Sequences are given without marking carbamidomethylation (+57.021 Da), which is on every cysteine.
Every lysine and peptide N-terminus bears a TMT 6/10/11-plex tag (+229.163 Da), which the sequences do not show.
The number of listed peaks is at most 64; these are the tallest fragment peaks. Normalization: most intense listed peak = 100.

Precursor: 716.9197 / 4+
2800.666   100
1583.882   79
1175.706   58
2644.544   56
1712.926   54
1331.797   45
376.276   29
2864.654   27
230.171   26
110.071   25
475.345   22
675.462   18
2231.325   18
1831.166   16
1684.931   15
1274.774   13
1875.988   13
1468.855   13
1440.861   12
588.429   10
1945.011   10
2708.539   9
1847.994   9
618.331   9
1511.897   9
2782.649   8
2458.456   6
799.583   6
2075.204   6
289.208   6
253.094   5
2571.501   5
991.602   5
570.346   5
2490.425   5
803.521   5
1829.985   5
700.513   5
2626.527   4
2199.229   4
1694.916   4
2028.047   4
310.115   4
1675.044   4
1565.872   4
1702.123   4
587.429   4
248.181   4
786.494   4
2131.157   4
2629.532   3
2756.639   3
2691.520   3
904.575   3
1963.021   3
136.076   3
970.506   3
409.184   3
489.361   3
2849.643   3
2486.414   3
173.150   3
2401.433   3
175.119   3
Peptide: SM[Oxidation]GLPTSDEQKKQEILK
Confidence: 90%
Calculated monoisotopic mass: 2863.6500 Da | Precursor error: -0.1 ppm | Intensity explained: 17% | Bonds covered: 6 of 16 | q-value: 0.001 | Protein's organism: Homo sapiens
Assignments: 230.17 -> whole tag, 289.21 -> a1, 376.28 -> y1, 489.36 -> y2, 570.35 -> b4-CH4SO, 970.51 -> b8-CH4SO, 1702.12 -> y8, 1831.17 -> y9, 2199.23 -> b14-CH4SO, 2231.33 -> y13, 2401.43 -> y15, 2864.65 -> precursor

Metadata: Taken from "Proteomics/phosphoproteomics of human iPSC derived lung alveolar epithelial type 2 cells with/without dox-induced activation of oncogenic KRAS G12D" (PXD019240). Sample species: Homo sapiens. Proteolytic enzyme: trypsin. The experiment used Q Exactive HF-X as its mass spectrometer. Fragments with a clear isotope pattern were recalculated as singly charged ions.